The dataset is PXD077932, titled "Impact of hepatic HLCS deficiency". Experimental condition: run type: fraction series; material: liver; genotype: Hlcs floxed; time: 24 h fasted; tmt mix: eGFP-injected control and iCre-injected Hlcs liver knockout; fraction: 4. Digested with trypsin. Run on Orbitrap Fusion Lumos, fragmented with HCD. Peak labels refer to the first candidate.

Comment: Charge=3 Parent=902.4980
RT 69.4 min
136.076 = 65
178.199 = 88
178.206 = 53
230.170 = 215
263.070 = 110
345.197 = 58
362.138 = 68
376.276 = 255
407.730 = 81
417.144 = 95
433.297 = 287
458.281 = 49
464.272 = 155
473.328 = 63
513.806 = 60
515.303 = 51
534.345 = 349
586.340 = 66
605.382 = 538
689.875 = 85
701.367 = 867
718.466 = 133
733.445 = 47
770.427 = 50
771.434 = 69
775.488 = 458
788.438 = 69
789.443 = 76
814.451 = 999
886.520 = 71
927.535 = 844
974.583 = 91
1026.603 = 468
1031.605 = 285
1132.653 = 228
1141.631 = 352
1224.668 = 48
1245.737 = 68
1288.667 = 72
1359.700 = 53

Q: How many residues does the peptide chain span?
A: It contains 23 residues.

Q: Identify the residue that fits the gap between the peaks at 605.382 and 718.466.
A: A residue mass of 113.084, that of leucine or isoleucine (L/I), matches the observed gap of 113.084.

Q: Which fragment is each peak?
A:
ion	m/z
y1+	376.276
y2+	433.297
y3+	534.345
y4+	605.382
y5+	718.466
y6+	775.488
y8+	974.583
y9+	1031.605
y10+	1132.653
y11+	1245.737
b1+	345.197
b2+	458.281
b3+	515.303
b4+	586.340
b5+	701.367
b6+	814.451
b7+	927.535
b8+	1026.603
b9+	1141.631
b10+	1288.667
b11+	1359.700
y7-NH3+	886.520
b10-CH4SO+	1224.668
int. DM[Oxidation]	263.070
int. VDM[Oxidation]	362.138
intact tag	230.170

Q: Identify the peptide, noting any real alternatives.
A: [TMT6plex]-DLGADIIVDM[Oxidation]ATLTGAQGIATGK[TMT6plex] - 99%

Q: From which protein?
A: Probable aminopeptidase NPEPL1 (Npepl1, Q6NSR8), residues 359 to 381.

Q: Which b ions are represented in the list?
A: b1, b2, b3, b4, b5, b6, b7, b8, b9, b10 and b11.

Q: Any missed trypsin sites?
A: It has none.